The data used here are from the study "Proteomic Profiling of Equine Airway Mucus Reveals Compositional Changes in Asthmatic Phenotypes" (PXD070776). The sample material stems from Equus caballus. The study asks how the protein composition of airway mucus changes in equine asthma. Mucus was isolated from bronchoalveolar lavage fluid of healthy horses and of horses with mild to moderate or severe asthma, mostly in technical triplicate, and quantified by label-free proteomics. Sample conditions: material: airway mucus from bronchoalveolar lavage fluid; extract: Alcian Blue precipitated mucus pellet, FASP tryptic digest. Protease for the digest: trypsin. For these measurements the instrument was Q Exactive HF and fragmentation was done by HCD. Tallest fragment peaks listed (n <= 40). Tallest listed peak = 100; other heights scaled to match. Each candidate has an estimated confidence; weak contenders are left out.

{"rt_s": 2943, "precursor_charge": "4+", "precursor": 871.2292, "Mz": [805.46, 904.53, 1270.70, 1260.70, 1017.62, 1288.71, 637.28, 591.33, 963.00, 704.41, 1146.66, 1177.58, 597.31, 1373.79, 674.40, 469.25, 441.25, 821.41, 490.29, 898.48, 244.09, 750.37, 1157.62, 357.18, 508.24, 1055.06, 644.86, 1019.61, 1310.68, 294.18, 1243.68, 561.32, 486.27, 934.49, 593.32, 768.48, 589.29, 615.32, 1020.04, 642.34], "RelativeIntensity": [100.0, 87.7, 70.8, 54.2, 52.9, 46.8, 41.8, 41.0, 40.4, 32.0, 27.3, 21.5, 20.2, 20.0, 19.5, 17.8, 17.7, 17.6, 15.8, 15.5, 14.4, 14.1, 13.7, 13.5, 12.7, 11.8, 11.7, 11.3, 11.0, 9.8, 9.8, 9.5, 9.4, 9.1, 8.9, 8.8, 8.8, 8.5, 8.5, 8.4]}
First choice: EPLFQPQVHVLPPPSEELALNELVTLTCLVR [90%]
PTMs: none; Elemental formula: C159H257N39O46S; Mass error: +5.3 ppm; Matched intensity: 82%; Bond coverage: 12 of 30; Neutral mass: 3480.888 Da
Annotated peaks: 244.09 internal-NE | 357.18 internal-LNE | 469.25 b4-H2O+ | 486.27 internal-PLFQ | 508.24 internal-PPPSE | 561.32 internal-PQVHV | 591.33 y5+ | 597.31 b5-H2O+ | 615.32 b5+ | 637.28 internal-PPPSEE | 644.86 b11++ | 674.40 internal-PQVHVL | 704.41 y6+ | 805.46 y7+ | 898.48 b16++ | 904.53 y8+ | 963.00 b17++ | 1017.62 y9+ | 1055.06 b19++ | 1146.66 y10+ | 1157.62 b10-H2O+ | 1243.68 y11-NH3+ | 1260.70 y11+ | 1270.70 b11-H2O+ | 1288.71 b11+ | 1373.79 y12+